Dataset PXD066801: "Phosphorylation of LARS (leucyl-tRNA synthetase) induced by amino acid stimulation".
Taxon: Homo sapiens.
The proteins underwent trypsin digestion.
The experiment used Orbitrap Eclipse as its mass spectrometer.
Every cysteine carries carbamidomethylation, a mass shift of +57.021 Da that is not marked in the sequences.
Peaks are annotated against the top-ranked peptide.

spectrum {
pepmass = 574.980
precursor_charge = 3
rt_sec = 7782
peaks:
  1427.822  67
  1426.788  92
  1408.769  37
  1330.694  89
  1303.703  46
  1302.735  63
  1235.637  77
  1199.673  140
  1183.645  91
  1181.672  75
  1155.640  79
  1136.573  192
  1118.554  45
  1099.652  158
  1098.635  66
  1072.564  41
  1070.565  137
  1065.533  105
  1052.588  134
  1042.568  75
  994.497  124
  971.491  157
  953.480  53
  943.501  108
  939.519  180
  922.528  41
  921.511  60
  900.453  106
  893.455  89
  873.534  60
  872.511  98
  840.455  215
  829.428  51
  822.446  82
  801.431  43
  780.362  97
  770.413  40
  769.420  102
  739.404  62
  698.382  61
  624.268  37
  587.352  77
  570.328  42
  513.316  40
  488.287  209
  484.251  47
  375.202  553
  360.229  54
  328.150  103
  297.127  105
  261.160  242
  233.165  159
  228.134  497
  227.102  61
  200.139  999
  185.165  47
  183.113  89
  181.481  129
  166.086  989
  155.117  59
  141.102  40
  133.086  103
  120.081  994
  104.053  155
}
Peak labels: 104.053 is imm M, 120.081 is imm F, 166.086 is y1, 200.139 is a2, 227.102 is internal PE, 228.134 is b2, 233.165 is internal IF-CO, 261.160 is internal IF, 297.127 is y2, 328.150 is internal PET, 360.229 is internal FLV, 375.202 is b3, 484.251 is internal RPET, 488.287 is b4, 570.328 is b5-NH3, 587.352 is b5, 624.268 is y5, 739.404 is y13-H2O 2+, 770.413 is b14-H2O 2+, 780.362 is y6, 893.455 is y7, 994.497 is y8, 1065.533 is y9, 1099.652 is b10, 1118.554 is y10-H2O, 1136.573 is y10, 1235.637 is y11, 1330.694 is y12-H2O, 1408.769 is b13-H2O, 1426.788 is b13
Peptide call: NIFLVAATLRPETMF (very high)
Elemental formula: C80H127N19O21S
Calculated monoisotopic mass: 1721.9175 Da
Bond coverage: 11 of 14
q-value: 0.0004
Protein's organism: Homo sapiens
Cleavage: one end was not made by the enzyme